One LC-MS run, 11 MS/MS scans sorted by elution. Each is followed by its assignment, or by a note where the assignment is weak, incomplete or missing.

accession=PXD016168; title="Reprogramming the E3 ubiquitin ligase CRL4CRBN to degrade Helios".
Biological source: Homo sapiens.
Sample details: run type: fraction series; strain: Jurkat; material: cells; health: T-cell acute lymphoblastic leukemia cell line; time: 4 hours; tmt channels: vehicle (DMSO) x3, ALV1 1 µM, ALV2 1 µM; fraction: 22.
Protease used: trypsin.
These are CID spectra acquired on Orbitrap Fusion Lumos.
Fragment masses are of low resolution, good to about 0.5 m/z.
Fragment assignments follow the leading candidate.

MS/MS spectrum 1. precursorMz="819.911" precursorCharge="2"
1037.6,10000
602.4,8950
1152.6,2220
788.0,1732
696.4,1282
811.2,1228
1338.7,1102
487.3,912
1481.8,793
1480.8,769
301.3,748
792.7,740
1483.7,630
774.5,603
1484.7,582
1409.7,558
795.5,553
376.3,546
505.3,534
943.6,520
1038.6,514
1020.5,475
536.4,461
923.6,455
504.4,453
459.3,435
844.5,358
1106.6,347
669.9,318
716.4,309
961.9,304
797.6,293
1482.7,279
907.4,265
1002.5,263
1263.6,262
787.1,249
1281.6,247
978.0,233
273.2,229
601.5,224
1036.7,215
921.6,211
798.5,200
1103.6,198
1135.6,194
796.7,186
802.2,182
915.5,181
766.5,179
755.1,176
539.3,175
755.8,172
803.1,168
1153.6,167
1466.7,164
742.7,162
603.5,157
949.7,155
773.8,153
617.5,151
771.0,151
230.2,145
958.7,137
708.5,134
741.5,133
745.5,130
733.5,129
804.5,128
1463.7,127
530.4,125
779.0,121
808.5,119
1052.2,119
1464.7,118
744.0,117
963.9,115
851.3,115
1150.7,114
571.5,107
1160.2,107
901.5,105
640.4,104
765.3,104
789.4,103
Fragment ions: 376.3 -> y1 +K[+229.1629], 536.4 -> y2 +C[+57.0215], 696.4 -> y3 +C[+57.0215], 795.5 -> y4 +V, 923.6 -> y5 +Q, 1037.6 -> y6 +N, 1152.6 -> y7 +N[+0.9840], 1338.7 -> y8 +W, 669.9 -> y8^2+, 301.3 -> b1 +[+229.1629]-A, 487.3 -> b2 +W, 602.4 -> b3 +N[+0.9840], 716.4 -> b4 +N, 844.5 -> b5 +Q, 943.6 -> b6 +V, 1263.6 -> b8 +C[+57.0215]C[+57.0215], 1020.5 -> y6-17, 273.2 -> a1, 459.3 -> a2, 811.2 -> precursor-18^2+, 603.5 -> b3 iso1, 1038.6 -> y6 iso1, 1153.6 -> y7 iso1
Peptide call: [+229.1629]-AWN[+0.9840]NQVC[+57.0215]C[+57.0215]K[+229.1629]
Certainty: 70%
Next best: [+229.1629]-AWNN[+0.9840]QVC[+57.0215]C[+57.0215]K[+229.1629], probability 25%
Organism: Homo sapiens

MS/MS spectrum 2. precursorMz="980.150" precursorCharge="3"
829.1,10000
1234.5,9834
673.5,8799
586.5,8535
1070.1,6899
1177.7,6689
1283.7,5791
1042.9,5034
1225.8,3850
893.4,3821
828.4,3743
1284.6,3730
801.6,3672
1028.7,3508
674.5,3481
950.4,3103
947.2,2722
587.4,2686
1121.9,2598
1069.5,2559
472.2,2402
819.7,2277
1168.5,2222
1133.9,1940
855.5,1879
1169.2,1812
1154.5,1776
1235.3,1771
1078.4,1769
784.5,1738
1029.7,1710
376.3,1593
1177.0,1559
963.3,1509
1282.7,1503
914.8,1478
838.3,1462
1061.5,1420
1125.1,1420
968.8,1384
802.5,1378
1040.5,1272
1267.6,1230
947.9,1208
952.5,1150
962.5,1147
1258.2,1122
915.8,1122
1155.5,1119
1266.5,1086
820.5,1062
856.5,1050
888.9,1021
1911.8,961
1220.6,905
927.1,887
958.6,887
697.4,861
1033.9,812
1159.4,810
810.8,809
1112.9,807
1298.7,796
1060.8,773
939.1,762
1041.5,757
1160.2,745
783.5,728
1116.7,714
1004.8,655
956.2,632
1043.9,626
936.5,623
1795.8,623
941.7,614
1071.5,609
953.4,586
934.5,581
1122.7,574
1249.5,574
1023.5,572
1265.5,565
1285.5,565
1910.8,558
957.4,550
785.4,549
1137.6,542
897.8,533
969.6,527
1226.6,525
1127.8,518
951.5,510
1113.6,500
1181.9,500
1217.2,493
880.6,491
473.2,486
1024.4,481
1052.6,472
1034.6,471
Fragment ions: 376.3 -> y1 +K[+229.1629], 586.5 -> y3 +PL, 673.5 -> y4 +S, 801.6 -> y5 +Q, 1028.7 -> y7 +NL, 1127.8 -> y8 +V, 828.4 -> y13^2+, 893.4 -> y14^2+ +E, 950.4 -> y15^2+ +N, 1042.9 -> y17^2+ +NA, 1078.4 -> y18^2+ +A, 1121.9 -> y19^2+ +S, 1234.5 -> y21^2+ +PQ, 472.2 -> b4, 697.4 -> b6 +PQ, 855.5 -> b8 +SA, 1040.5 -> b10 +NA, 1154.5 -> b11 +N, 1283.7 -> b12 +E, 1910.8 -> b18, 956.2 -> b18^2+, 1133.9 -> b21^2+ +NLQ, 1177.0 -> b22^2+ +S, 1225.8 -> b23^2+ +P, 783.5 -> y5-18, 819.7 -> y13-18^2+, 838.3 -> b8-17, 952.5 -> b9-17, 1023.5 -> b10-17, 1137.6 -> b11-17, 1265.5 -> b12-18, 1266.5 -> b12-17, 947.2 -> b18-18^2+, 784.5 -> y5-17 or b7, 473.2 -> b4 iso1, 587.4 -> y3 iso1, 674.5 -> y4 iso1, 802.5 -> y5 iso1, 856.5 -> b8 iso1, 953.4 -> b9-17 iso1, 1029.7 -> y7 iso1, 1041.5 -> b10 iso1, 1155.5 -> b11 iso1, 1284.6 -> b12 iso1
Peptide call: NNDQPQSANANEPQDSTVNLQSPLK[+229.1629]
Certainty: 99%
Formula: C118[13C]4H197N36[15N]O47 | Organism: Homo sapiens

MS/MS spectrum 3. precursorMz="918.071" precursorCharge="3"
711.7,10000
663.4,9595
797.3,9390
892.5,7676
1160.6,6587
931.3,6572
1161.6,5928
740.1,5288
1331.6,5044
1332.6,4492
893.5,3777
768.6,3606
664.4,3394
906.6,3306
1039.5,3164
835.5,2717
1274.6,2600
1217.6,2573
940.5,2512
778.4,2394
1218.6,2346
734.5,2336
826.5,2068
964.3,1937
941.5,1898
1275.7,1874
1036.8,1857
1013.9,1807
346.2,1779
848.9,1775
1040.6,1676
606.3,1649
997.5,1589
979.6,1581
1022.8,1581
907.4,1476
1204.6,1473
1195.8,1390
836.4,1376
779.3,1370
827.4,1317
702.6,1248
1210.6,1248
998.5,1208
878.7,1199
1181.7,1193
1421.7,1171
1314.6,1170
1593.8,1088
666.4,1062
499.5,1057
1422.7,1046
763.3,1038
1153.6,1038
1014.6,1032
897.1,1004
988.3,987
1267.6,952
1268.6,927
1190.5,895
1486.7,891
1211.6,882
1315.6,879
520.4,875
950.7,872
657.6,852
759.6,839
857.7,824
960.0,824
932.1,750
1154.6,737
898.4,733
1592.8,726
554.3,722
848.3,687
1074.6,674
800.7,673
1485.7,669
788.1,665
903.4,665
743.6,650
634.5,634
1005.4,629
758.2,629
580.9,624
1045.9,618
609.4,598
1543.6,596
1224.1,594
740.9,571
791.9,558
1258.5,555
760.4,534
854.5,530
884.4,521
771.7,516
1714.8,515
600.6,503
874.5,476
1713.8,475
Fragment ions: 346.2 -> y4, 778.4 -> y8, 835.5 -> y9 +G, 892.5 -> y10 +G, 1039.5 -> y11 +F, 520.4 -> y11^2+, 1153.6 -> y12 +N, 1210.6 -> y13 +G, 1267.6 -> y14 +G, 634.5 -> y14^2+, 1421.7 -> y16 +PG, 711.7 -> y16^2+, 740.1 -> y17^2+ +G, 768.6 -> y18^2+ +G, 1592.8 -> y19 +G, 797.3 -> y19^2+, 878.7 -> y20^2+ +Y, 906.6 -> y21^2+ +G, 964.3 -> y22^2+ +N, 606.3 -> b4, 826.5 -> b6 +GY, 940.5 -> b7 +N, 997.5 -> b8 +G, 499.5 -> b8^2+, 1160.6 -> b9 +Y, 1217.6 -> b10 +G, 609.4 -> b10^2+, 1274.6 -> b11 +G, 1331.6 -> b12 +G, 1485.7 -> b14 +PG, 743.6 -> b14^2+, 1713.8 -> b17 +GGN, 857.7 -> b17^2+, 931.3 -> b18^2+ +F, 988.3 -> b20^2+ +GG, 874.5 -> y10-18, 1314.6 -> b12-17, 734.5 -> b14-18^2+, 950.7 -> b19-18^2+, 663.4 -> y7 or b5, 779.3 -> y8 iso1, 827.4 -> b6 iso1, 836.4 -> y9 iso1, 893.5 -> y10 iso1, 941.5 -> b7 iso1, 998.5 -> b8 iso1, 1040.6 -> y11 iso1, 1154.6 -> y12 iso1, 1161.6 -> b9 iso1, 1211.6 -> y13 iso1, 1218.6 -> b10 iso1, 1268.6 -> y14 iso1, 1275.7 -> b11 iso1, 1315.6 -> b12-17 iso1, 1332.6 -> b12 iso1, 1422.7 -> y16 iso1, 1714.8 -> b17 iso1
Peptide call: [+229.1629]-GFGDGYNGYGGGPGGGNFGGS[+27.9949]PGYGGGR
Certainty: 85%
Formula: C117[13C]4H163N34[15N]O40 | Organism: Homo sapiens

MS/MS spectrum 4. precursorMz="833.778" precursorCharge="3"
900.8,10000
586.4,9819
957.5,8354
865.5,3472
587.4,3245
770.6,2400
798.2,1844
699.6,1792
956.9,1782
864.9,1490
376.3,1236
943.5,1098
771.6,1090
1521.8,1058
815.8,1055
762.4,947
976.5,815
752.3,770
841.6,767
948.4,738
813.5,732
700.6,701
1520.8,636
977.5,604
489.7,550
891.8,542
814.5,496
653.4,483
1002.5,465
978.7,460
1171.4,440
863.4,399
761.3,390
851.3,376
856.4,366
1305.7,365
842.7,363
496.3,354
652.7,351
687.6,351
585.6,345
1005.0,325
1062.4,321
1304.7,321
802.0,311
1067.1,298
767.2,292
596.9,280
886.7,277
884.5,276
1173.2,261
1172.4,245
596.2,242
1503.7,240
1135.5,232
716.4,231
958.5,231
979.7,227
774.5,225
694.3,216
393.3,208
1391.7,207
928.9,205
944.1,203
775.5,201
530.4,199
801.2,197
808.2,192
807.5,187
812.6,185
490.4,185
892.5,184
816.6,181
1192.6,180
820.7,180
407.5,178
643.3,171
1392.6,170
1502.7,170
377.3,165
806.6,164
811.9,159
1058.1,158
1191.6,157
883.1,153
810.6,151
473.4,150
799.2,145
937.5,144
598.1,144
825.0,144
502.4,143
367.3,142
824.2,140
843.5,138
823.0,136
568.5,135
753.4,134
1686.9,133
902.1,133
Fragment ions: 376.3 -> y1 +K[+229.1629], 586.4 -> y3 +PL, 699.6 -> y4 +I, 770.6 -> y5 +A, 841.6 -> y6 +A, 762.4 -> y12^2+, 496.3 -> b2 +[+229.1629]-HE, 774.5 -> b4 +FM, 976.5 -> b6 +SD, 1304.7 -> b9 +TNL, 1391.7 -> b10 +S, 1520.8 -> b11 +E, 864.9 -> b13^2+ +HA, 900.8 -> b14^2+ +A, 956.9 -> b15^2+ +I, 1503.7 -> b11-17, 377.3 -> y1 iso1, 587.4 -> y3 iso1, 700.6 -> y4 iso1, 771.6 -> y5 iso1, 842.7 -> y6 iso1, 977.5 -> b6 iso1, 1392.6 -> b10 iso1
Peptide call: [+229.1629]-HEFMSDTNLSEHAAIPLK[+229.1629] picked at isotope +1
Certainty: 50%
Next best: [+229.1629]-HEFMSDTN[+0.9840]LSEHAAIPLK[+229.1629], probability 45%
Organism: Homo sapiens

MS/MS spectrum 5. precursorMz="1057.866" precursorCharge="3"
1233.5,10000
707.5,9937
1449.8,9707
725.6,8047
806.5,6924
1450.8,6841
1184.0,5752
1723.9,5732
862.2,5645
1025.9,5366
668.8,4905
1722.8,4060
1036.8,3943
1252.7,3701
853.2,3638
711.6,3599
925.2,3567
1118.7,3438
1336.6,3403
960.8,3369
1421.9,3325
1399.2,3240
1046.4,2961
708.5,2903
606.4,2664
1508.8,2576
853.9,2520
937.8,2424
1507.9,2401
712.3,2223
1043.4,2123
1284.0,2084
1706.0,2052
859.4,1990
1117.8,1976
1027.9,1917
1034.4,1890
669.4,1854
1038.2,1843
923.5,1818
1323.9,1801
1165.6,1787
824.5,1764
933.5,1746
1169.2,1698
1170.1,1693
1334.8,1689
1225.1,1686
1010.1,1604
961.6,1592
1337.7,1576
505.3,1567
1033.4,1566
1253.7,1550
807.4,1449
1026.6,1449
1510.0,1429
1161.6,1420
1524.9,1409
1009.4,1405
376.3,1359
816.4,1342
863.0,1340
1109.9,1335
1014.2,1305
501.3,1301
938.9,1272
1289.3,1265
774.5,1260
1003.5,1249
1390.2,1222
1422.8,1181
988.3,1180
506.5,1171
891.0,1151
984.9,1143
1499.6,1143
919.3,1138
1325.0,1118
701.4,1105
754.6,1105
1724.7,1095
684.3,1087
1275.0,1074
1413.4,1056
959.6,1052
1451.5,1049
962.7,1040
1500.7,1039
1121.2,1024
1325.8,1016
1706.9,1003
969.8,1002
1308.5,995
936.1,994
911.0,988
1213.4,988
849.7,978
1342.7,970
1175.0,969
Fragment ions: 376.3 -> y1 +K[+229.1629], 505.3 -> y2 +E, 606.4 -> y3 +T, 707.5 -> y4 +T, 806.5 -> y5 +V, 1165.6 -> y8 +NNM, 1252.7 -> y9 +S, 1524.9 -> y12 +SNA, 1722.8 -> y14 +PT, 862.2 -> y14^2+, 501.3 -> b2 +[+229.1629]-RN[+0.9840], 701.4 -> b4 +AE, 961.6 -> b6 +FL, 668.8 -> b9^2+ +TC[+57.0215]N, 1449.8 -> b10 +I, 725.6 -> b10^2+, 824.5 -> b12^2+ +PT, 925.2 -> b14^2+ +SN, 960.8 -> b15^2+ +A, 1184.0 -> b19^2+, 1233.5 -> b20^2+ +V, 933.5 -> a6, 1336.6 -> b9 or y22^2+, 708.5 -> y4 iso1, 807.4 -> y5 iso1, 962.7 -> b6 iso1, 1253.7 -> y9 iso1, 1450.8 -> b10 iso1
Peptide call: [+229.1629]-RN[+0.9840]AEFLTC[+57.0215]NIPTSNASNNMVTTEK[+229.1629]
Certainty: 90%
Formula: C127[13C]8H221N35[15N]2O46S2 | Organism: Homo sapiens

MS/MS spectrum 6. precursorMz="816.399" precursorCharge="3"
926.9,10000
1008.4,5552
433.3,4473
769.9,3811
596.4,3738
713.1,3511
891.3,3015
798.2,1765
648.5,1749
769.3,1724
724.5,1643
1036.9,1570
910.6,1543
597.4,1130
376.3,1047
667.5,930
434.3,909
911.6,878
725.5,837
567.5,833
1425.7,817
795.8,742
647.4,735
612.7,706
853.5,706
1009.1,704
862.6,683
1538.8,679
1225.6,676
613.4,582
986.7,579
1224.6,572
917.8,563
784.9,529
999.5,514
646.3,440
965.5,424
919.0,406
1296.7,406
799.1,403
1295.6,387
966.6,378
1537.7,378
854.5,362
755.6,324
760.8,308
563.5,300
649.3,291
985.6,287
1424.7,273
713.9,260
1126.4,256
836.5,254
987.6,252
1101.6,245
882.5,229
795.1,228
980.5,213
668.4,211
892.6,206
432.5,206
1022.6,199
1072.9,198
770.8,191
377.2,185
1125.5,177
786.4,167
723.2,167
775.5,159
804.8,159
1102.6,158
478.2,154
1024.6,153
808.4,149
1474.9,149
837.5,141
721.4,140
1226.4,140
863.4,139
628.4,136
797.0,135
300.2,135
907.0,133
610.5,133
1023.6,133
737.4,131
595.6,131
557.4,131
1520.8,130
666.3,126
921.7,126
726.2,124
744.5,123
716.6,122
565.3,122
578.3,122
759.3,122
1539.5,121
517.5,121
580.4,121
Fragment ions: 376.3 -> y1 +K[+229.1629], 433.3 -> y2 +G, 596.4 -> y3 +Y, 667.5 -> y4 +A, 724.5 -> y5 +G, 853.5 -> y6 +E, 910.6 -> y7 +G, 965.5 -> b6, 1224.6 -> b8 +C[+57.0215]V, 1295.6 -> b9 +A, 648.5 -> b9^2+, 1424.7 -> b10 +E, 713.1 -> b10^2+, 1537.7 -> b11 +I, 769.3 -> b11^2+, 798.2 -> b12^2+ +G, 862.6 -> b13^2+ +E, 891.3 -> b14^2+ +G, 926.9 -> b15^2+ +A, 1008.4 -> b16^2+ +Y, 1036.9 -> b17^2+ +G, 377.2 -> y1 iso1, 434.3 -> y2 iso1, 597.4 -> y3 iso1, 668.4 -> y4 iso1, 725.5 -> y5 iso1, 854.5 -> y6 iso1, 911.6 -> y7 iso1
Peptide call: [+229.1629]-ADQQ[+0.9840]YEC[+57.0215]VAEIGEGAYGK[+229.1629]
Certainty: 50%
Next best: [+229.1629]-ADQ[+0.9840]QYEC[+57.0215]VAEIGEGAYGK[+229.1629], probability 45%
Organism: Homo sapiens

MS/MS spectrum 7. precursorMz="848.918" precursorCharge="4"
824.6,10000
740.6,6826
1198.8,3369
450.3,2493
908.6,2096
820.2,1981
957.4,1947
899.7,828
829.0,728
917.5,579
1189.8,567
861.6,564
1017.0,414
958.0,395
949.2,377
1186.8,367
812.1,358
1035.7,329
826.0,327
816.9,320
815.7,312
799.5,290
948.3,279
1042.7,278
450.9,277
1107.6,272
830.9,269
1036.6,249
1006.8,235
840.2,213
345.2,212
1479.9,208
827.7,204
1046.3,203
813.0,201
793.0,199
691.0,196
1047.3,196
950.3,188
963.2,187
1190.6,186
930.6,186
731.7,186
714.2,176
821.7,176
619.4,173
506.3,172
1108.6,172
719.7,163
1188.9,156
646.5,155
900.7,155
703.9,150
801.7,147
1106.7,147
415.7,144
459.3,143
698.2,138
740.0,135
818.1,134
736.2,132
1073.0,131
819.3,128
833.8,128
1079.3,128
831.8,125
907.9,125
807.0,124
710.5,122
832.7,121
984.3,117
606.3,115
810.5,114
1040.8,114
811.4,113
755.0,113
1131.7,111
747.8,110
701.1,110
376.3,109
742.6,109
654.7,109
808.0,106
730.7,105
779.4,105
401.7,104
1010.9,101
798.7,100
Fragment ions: 861.6 -> y7, 1186.8 -> y10 +PID, 1479.9 -> y12 +HR, 740.6 -> y12^2+, 1042.7 -> y18^2+, 345.2 -> b1 +[+229.1629]-D, 917.5 -> b4 +K[+229.1629]QS, 957.4 -> b13^2+, 1189.8 -> y21-98^2+, 820.2 -> y21-18^3+, 899.7 -> b4-18, 450.3 -> b4-18^2+, 908.6 -> b13-98^2+, 824.6 -> precursor-98^4+, 900.7 -> b4-18 iso1
Peptide call: [+229.1629]-DK[+229.1629]QSPS[+79.9663]QANGC[+57.0215]SDHRPIDILEMLSR
Certainty: 65%
Next best: [+229.1629]-DK[+229.1629]QS[+79.9663]PSQANGC[+57.0215]SDHRPIDILEMLSR, probability 30%
Organism: Homo sapiens

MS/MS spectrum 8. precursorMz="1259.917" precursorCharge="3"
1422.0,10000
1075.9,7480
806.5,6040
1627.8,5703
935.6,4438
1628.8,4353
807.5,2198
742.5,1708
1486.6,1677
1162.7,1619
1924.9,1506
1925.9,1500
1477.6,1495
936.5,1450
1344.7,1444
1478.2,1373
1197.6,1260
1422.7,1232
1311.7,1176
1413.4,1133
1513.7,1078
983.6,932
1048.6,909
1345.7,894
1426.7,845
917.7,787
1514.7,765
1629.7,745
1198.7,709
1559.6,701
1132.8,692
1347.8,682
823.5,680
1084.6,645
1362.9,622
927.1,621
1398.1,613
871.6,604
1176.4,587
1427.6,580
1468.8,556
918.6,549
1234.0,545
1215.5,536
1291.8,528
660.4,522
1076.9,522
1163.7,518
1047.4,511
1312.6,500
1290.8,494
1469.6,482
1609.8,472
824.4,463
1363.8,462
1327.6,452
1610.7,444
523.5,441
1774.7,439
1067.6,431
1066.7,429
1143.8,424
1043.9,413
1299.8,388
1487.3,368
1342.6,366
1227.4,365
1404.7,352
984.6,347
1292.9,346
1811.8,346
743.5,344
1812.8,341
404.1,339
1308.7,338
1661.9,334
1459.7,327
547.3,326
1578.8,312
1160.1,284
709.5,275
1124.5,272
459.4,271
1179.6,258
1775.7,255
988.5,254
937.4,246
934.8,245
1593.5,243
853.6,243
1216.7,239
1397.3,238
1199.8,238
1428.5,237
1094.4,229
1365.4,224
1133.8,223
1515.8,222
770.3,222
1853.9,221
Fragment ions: 523.5 -> y2 +M[+15.9949]K[+229.1629], 709.5 -> y4 +SV, 806.5 -> y5 +P, 935.6 -> y6 +E, 1048.6 -> y7 +I, 1162.7 -> y8 +N, 1291.8 -> y9 +E, 1362.9 -> y10 +A, 1853.9 -> y14, 1075.9 -> y17^2+ +PSL, 1347.8 -> y22^2+, 1398.1 -> y23^2+ +T, 1478.2 -> y24^2+ +C[+57.0215], 547.3 -> b3 +[+229.1629]-DSD, 660.4 -> b4 +I, 823.5 -> b5 +Y, 1084.6 -> b7 +C[+57.0215]T, 1197.6 -> b8 +L, 1311.7 -> b9 +N, 1426.7 -> b10 +D, 1513.7 -> b11 +S, 1627.8 -> b12 +N, 1811.8 -> b14 +PS, 1924.9 -> b15 +L, 1308.7 -> b21^2+, 1422.0 -> b23^2+ +NI, 1486.6 -> b24^2+ +E, 1344.7 -> y10-18, 1179.6 -> b8-18, 1609.8 -> b12-18, 1413.4 -> b23-18^2+, 1477.6 -> b24-18^2+, 983.6 -> b6 or y15^2+, 807.5 -> y5 iso1, 824.4 -> b5 iso1, 936.5 -> y6 iso1, 1163.7 -> y8 iso1, 1198.7 -> b8 iso1, 1292.9 -> y9 iso1, 1312.6 -> b9 iso1, 1345.7 -> y10-18 iso1, 1363.8 -> y10 iso1, 1427.6 -> b10 iso1, 1514.7 -> b11 iso1, 1628.8 -> b12 iso1, 1812.8 -> b14 iso1, 1925.9 -> b15 iso1
Peptide call: [+229.1629]-DSDIYC[+57.0215]TLNDSNPSLC[+57.0215]N[+0.9840]SEAENIEPSVM[+15.9949]K[+229.1629]
Certainty: 50%
Next best: [+229.1629]-DSDIYC[+57.0215]TLNDSN[+0.9840]PSLC[+57.0215]NSEAENIEPSVM[+15.9949]K[+229.1629], probability 30%; [+229.1629]-DSDIYC[+57.0215]TLN[+0.9840]DSNPSLC[+57.0215]NSEAENIEPSVM[+15.9949]K[+229.1629], probability 5%
Organism: Homo sapiens

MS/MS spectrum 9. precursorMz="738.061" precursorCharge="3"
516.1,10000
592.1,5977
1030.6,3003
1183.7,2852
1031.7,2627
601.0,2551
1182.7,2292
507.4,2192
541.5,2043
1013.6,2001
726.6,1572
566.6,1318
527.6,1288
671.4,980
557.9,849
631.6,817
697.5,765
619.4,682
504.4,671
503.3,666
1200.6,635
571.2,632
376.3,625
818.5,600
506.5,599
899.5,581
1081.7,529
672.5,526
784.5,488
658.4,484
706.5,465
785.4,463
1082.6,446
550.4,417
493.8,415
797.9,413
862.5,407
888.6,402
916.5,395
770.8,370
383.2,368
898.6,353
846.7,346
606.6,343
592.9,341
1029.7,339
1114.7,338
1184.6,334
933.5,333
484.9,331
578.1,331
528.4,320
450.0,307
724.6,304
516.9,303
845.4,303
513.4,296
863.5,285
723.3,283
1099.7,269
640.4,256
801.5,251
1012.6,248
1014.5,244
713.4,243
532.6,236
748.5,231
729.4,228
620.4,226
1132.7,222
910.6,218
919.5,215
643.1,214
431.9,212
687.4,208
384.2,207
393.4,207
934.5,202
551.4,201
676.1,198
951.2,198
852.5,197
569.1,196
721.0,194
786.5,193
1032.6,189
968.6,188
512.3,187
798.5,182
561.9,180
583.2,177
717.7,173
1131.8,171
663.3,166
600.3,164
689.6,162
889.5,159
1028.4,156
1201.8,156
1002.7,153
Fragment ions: 376.3 -> y1 +K[+229.1629], 504.4 -> y2 +Q, 619.4 -> y3 +D, 748.5 -> y4 +E, 862.5 -> y5 +N, 933.5 -> y6 +A, 1030.6 -> y7 +P, 516.1 -> y7^2+, 566.6 -> y8^2+ +T, 503.3 -> b2 +[+229.1629]-C[+57.0215]I, 671.4 -> b4 +PA, 784.5 -> b5 +L, 899.5 -> b6 +D, 541.5 -> b8^2+ +S[-18.0106]L, 1182.7 -> b9 +T, 592.1 -> b9^2+, 916.5 -> y6-17, 1012.6 -> y7-18, 1013.6 -> y7-17, 631.6 -> b10-18^2+, 620.4 -> y3 iso1, 672.5 -> b4 iso1, 863.5 -> y5 iso1, 934.5 -> y6 iso1, 1014.5 -> y7-17 iso1
Peptide call: [+229.1629]-C[+57.0215]IPALDS[-18.0106]LTPANEDQK[+229.1629]
Certainty: 45%
Next best: [+229.1629]-C[+57.0215]IPALDSLT[-18.0106]PANEDQK[+229.1629], probability 30%; [+229.1629]-C[+57.0215]IPALD[-18.0106]SLTPANEDQK[+229.1629], probability 10%
Organism: Homo sapiens

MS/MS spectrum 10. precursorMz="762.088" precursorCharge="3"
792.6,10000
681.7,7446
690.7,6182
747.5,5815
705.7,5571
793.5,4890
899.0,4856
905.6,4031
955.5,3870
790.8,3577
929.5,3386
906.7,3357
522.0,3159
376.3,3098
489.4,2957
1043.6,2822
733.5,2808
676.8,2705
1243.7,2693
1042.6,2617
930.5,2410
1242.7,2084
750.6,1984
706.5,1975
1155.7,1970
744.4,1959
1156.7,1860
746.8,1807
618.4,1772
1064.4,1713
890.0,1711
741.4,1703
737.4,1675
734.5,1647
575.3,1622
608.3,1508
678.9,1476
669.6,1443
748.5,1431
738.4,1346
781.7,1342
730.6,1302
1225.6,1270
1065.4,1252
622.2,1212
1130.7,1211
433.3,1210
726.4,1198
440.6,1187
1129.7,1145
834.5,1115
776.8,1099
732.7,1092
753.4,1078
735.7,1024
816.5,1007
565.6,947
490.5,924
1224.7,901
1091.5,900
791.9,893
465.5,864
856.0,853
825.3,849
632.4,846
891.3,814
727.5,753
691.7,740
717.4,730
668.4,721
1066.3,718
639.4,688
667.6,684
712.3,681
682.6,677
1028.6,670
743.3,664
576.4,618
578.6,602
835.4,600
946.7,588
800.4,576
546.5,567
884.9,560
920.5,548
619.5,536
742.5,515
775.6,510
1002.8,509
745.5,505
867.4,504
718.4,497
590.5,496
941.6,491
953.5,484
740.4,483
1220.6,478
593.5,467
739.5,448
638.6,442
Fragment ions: 376.3 -> y1 +K[+229.1629], 489.4 -> y2 +L, 618.4 -> y3 +E, 705.7 -> y4 +S, 792.6 -> y5 +S, 905.6 -> y6 +L, 1129.7 -> y8 +SH, 565.6 -> y8^2+, 575.3 -> b3 +[+229.1629]-SEE, 800.4 -> b6 +PAG, 929.5 -> b7 +Q[+0.9840], 522.0 -> b8^2+ +I, 1155.7 -> b9 +L, 1242.7 -> b10 +S, 690.7 -> b11^2+ +H, 790.8 -> b13^2+ +LS, 1224.7 -> b10-18, 622.2 -> y9^2+ or b10^2+, 1042.6 -> b8 or y7, 490.5 -> y2 iso1, 576.4 -> b3 iso1, 619.5 -> y3 iso1, 706.5 -> y4 iso1, 793.5 -> y5 iso1, 930.5 -> b7 iso1
Peptide call: [+229.1629]-SEEPAGQ[+0.9840]ILSHLSSELK[+229.1629]
Certainty: 75%

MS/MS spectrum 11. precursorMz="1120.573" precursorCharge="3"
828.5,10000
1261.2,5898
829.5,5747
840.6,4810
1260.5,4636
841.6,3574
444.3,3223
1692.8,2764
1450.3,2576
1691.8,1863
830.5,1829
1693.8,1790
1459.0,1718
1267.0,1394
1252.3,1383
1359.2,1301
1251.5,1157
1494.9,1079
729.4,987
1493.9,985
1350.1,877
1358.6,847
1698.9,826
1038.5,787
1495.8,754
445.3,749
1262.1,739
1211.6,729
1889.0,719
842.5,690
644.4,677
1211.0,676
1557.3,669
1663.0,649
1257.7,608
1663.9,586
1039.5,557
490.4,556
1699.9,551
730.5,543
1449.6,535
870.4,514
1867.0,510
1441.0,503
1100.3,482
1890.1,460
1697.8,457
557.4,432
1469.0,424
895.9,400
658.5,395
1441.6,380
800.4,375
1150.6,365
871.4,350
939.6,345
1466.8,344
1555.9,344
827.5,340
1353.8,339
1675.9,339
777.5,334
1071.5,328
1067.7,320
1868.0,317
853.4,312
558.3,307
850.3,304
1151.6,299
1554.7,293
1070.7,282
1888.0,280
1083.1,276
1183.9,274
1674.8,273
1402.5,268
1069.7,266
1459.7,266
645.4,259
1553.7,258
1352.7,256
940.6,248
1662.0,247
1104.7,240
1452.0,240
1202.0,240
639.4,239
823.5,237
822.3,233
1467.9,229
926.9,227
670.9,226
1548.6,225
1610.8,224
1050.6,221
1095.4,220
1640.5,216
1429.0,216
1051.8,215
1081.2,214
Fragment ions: 444.3 -> y4, 557.4 -> y5 +L, 644.4 -> y6 +S, 840.6 -> y8 +PV, 939.6 -> y9 +V, 1067.7 -> y10 +Q, 1493.9 -> y14, 1662.0 -> y16 +PA, 490.4 -> b2 +[+229.1629]-ME, 658.5 -> b4 +PA, 729.4 -> b5 +A, 828.5 -> b6 +V, 1150.6 -> b9 +PPQ, 1352.7 -> b11 +AM, 1466.8 -> b12 +N, 1553.7 -> b13 +S, 1610.8 -> b14 +G, 1697.8 -> b15 +S, 1260.5 -> b23^2+, 1358.6 -> b25^2+ +PV, 823.5 -> y8-17, 1050.6 -> y10-17, 445.3 -> y4 iso1, 645.4 -> y6 iso1, 730.5 -> b5 iso1, 829.5 -> b6 iso1, 940.6 -> y9 iso1, 1151.6 -> b9 iso1, 1467.9 -> b12 iso1, 1494.9 -> y14 iso1, 1554.7 -> b13 iso1
Peptide call: [+229.1629]-MEPAAVPPQAMNSGSPAPQSNQVPVSLPVTQ picked at isotope +1
Certainty: 45%
Next best: [+229.1629]-MEPAAVPPQAMNSGSPAPQSN[+0.9840]QVPVSLPVTQ, probability 30%; [+229.1629]-MEPAAVPPQAMN[+0.9840]SGSPAPQSNQVPVSLPVTQ, probability 10%; [+229.1629]-MEPAAVPPQAMNSGSPAPQ[+0.9840]SNQVPVSLPVTQ, probability 5%
Organism: Homo sapiens